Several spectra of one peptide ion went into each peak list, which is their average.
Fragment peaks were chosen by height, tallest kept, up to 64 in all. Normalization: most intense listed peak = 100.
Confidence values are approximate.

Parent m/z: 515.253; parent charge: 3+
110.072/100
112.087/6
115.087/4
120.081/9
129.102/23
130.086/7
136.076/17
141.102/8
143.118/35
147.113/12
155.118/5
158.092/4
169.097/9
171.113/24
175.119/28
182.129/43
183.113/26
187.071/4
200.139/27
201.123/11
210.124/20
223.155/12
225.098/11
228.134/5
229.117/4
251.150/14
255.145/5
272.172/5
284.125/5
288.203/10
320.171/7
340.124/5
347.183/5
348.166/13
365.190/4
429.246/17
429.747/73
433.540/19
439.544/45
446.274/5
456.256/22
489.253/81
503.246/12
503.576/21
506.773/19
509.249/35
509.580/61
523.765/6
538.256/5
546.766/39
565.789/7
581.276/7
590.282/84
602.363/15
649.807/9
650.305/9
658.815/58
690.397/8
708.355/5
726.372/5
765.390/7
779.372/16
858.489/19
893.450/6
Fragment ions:
- 175.119: y(1)
- 272.172: y(2)
- 456.256: y(4)
- 489.253: y(8)++
- 546.766: y(9)++
- 590.282: y(10)++
- 658.815: y(11)++
- 439.544: y(11)+++
- 228.134: b(2)
- 365.190: b(3)
- 158.092: y(1)-NH3
- 255.145: y(2)-NH3
- 726.372: y(6)-NH3
- 538.256: y(9)-NH3++
- 581.276: y(10)-H2O++
- 649.807: y(11)-H2O++
- 650.305: y(11)-NH3++
- 210.124: b(2)-H2O
- 347.183: b(3)-H2O
- 348.166: b(3)-NH3
- 200.139: a(2)
- 509.249: p-H2O+++
- 509.580: p-NH3+++
- 225.098: internal HS
- 340.124: internal HSN(deam)
- 110.072: H immonium
- 112.087: R-NH3 immonium
- 120.081: F immonium
Shortlist:
  QVHSN(deam)SFMRPSPR | near certain
Modifications: deamidation on N5
Formula: C65H102N22O20S
From protein: Cell shape-determining protein MreB (mreB, P0A9X4)
Residues whose order the peaks leave open: Q1-V2, S6-R9, P10-S11

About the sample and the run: The analysed material came from Escherichia coli. Peptide fragmentation: HCD.